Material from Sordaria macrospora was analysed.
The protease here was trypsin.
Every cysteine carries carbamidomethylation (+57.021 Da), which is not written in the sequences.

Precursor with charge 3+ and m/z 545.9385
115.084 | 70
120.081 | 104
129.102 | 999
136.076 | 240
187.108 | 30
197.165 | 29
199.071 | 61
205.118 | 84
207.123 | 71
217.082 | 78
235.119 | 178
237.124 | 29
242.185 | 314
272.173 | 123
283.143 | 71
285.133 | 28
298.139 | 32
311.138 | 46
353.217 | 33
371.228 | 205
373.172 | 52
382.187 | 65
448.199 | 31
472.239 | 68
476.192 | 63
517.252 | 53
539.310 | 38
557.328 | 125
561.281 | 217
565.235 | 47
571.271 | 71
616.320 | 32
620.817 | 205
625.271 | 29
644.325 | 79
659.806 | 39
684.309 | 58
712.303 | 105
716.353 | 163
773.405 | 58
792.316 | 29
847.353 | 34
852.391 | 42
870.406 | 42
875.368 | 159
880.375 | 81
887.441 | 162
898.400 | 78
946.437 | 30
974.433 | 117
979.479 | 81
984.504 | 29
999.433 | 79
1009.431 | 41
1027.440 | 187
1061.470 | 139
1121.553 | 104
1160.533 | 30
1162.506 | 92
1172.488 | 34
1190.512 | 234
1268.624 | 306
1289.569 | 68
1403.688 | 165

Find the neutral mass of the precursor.
Mass (neutral) 1634.794 Da, computed as (m/z − 1.00728) × 3.

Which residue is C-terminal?
Serine (S).

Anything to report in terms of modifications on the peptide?
No.

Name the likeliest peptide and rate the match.
LKESVSENPHFYVS (very high)

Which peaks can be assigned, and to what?
- immonium F, 120.081
- immonium Y, 136.076
- y_2-H2O, 187.108
- y_2, 205.118
- b_2, 242.185
- b_3-H2O, 353.217
- b_3, 371.228
- internal PHF, 382.187
- internal HFY, 448.199
- b_5, 557.328
- b_10^2+, 561.281
- b_12^2+, 716.353
- b_7, 773.405
- b_8, 887.441
- y_8-H2O, 974.433
- b_9, 984.504
- y_9-H2O, 1061.470
- b_10, 1121.553
- y_10-H2O, 1160.533
- b_11, 1268.624

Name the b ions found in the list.
b2, b3, b5, b7, b8, b9, b10, b11 and b12.